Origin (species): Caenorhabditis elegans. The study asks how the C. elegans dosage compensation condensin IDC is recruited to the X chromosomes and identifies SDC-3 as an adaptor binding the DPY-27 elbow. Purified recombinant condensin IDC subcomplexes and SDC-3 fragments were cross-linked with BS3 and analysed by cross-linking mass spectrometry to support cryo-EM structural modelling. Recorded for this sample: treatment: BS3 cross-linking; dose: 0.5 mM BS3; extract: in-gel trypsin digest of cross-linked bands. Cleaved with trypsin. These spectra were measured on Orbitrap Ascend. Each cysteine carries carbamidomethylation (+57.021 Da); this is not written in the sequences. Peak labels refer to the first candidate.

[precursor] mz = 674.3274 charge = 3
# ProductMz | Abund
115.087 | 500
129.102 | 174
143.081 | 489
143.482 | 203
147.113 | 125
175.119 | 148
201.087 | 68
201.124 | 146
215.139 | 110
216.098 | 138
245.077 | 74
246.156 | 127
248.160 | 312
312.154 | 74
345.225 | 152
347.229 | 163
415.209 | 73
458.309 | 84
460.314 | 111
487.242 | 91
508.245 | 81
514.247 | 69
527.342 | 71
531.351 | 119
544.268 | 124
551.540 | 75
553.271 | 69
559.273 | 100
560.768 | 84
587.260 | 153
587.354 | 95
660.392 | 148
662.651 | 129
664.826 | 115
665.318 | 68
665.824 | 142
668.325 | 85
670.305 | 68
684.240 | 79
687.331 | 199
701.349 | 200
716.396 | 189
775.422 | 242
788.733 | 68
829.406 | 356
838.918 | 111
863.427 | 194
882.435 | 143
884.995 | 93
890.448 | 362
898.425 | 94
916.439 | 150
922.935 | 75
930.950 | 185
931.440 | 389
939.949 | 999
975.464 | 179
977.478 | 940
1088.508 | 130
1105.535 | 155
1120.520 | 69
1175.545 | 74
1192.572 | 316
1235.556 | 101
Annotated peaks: 115.087 = a2, 129.102 = y1-H2O, 143.081 = b2, 147.113 = y1, 201.087 = int(EA), 201.124 = int(VT), 216.098 = int(QS), 245.077 = int(DE), 248.160 = y2, 347.229 = y3, 415.209 = b8++, 460.314 = y4, 531.351 = y5, 544.268 = y10-H2O++, 553.271 = y10++, 660.392 = y6, 668.325 = parent-H2O+++, 701.349 = b7, 775.422 = y7, 829.406 = b8, 838.918 = y15++, 882.435 = y16++, 890.448 = y8, 898.425 = b9-H2O, 916.439 = b9, 930.950 = y17-H2O++, 931.440 = y17-NH3++, 939.949 = y17++, 975.464 = y18++, 977.478 = y9, 1088.508 = y10-NH3, 1105.535 = y10, 1175.545 = y11-NH3, 1192.572 = y11
Top candidate: AAN(+0.98)SKDIQSQSDDEALVTK (prob. 99%)
Modified residues: deamidation on N3
Elemental formula: C82H137N23O36
Theoretical neutral mass: 2019.9597 Da
Precursor mass error: +0.4 ppm
From protein: Mitotic chromosome and X-chromosome-associated protein mix-1 (mix-1, Q09591)
Location: 356-374
Species: Caenorhabditis elegans
Order not fixed by the main ion series: K5-I7